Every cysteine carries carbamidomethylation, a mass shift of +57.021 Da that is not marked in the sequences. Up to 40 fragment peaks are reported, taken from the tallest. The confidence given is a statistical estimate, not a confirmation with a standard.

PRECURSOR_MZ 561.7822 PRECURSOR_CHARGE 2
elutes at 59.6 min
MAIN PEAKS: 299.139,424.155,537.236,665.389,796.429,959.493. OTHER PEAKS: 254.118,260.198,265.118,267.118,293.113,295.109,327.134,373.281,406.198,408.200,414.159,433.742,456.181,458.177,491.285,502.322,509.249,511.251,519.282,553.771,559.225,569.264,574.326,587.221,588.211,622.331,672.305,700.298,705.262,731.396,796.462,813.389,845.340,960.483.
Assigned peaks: {"y2 +LK": 260.198, "y3 +L": 373.281, "y4 +E": 502.322, "y5 +Y": 665.389, "y6 +M": 796.429, "y7 +Y": 959.493, "b2 +YY": 327.134, "b3 +M": 458.177, "a2": 299.139, "internal-YE-CO": 265.118, "internal-YM-CO": 267.118, "internal-YE": 293.113, "internal-YM": 295.109, "internal-YEL": 406.198, "internal-MYE": 424.155, "internal-YELL": 519.282, "internal-MYEL": 537.236, "internal-YMYE": 587.221}
Sequence: YYMYELLK
Assignment confidence: almost certain
Runners-up: none in contention
Chemical formula: C55H79N9O14S
Precursor mass error: +2.8 ppm
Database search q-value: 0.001
Precursor neutral mass: 1121.550 Da
Order not shown by the fragments: L7-K8

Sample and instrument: Source species: Adineta vaga. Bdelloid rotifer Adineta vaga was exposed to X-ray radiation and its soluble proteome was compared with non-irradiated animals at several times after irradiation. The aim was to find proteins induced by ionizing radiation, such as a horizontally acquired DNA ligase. Sample details: material: whole animal soluble protein extract. The digestion used trypsin. For these measurements the instrument was timsTOF Pro.